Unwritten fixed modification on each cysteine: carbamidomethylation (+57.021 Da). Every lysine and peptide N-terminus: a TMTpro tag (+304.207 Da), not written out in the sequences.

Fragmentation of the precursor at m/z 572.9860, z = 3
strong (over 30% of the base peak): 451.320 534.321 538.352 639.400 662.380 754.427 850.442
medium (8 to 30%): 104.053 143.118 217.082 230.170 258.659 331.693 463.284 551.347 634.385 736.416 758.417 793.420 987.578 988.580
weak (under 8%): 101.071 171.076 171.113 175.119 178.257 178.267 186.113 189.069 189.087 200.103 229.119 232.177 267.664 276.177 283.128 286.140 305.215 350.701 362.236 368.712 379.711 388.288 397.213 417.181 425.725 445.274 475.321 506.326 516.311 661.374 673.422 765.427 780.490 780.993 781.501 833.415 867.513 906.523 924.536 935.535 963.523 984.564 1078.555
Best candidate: GTAQMGIDTSK, probability 0.99
Calculated monoisotopic mass: 1715.9373 Da; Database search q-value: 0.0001; Source protein: Perilipin-4 (Plin4, O88492); Measured neutral mass: 1715.936 Da
Ions assigned: 451.32 y1; 538.35 y2; 639.40 y3; 754.43 y4; 867.51 y5; 924.54 y6; 362.24 b1; 463.28 b2; 534.32 b3; 662.38 b4; 793.42 b5; 850.44 b6; 963.52 b7; 1078.56 b8; 736.42 y4-18; 368.71 y4-18(2+); 906.52 y6-18; 445.27 b2-18; 516.31 b3-18; 833.42 b6-17; 506.33 a3; 634.39 a4; 765.43 a5; 935.54 a7; 143.12 internal GI-28; 171.08 internal TS-18; 171.11 internal GI; 189.07 internal MG; 189.09 internal TS; 200.10 internal AQ; 217.08 internal DT; 229.12 internal ID; 286.14 internal GID; 417.18 internal MGID; 101.07 imm Q; 104.05 imm M; 305.22 cleaved tag

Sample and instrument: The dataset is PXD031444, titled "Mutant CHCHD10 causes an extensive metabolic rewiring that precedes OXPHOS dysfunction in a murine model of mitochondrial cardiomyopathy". This one is from Mus musculus. Sample details: material: heart. The sample was digested using trypsin. Note that the data were acquired on Orbitrap Fusion Lumos with HCD fragmentation.